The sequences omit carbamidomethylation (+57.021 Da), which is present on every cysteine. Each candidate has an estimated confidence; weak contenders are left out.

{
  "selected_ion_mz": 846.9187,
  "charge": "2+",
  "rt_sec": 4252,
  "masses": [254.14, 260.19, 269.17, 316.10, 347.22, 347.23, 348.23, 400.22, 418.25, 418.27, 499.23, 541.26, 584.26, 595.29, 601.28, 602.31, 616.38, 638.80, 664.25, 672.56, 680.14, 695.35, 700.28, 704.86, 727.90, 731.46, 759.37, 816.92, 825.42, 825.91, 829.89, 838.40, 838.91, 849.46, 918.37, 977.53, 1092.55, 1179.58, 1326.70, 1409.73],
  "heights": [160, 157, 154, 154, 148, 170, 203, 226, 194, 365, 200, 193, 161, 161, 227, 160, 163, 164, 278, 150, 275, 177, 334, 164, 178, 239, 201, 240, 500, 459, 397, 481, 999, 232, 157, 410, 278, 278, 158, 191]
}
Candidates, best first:
  K[Carbamyl]DLNSDMDSILASLK [high]
Theoretical neutral mass: 1691.8400 Da
Explained intensity: 33%
Bonds covered: 8 of 14
Neutral mass: 1691.823 Da
Peak annotations:
260.19	y2
347.23	y3
400.22	b3
418.27	y4
584.26	b5-NH3
601.28	b5
638.80	y12-NH3++
695.35	y13-NH3++
731.46	y7
838.40	p-NH3++
977.53	y9
1092.55	y10
1179.58	y11

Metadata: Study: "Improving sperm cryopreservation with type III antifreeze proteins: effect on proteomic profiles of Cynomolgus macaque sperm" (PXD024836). Experimental condition: organism: Macaca fascicularis; material: sperm. Peptides were produced with trypsin as the protease. Mass spectrometer: timsTOF Pro.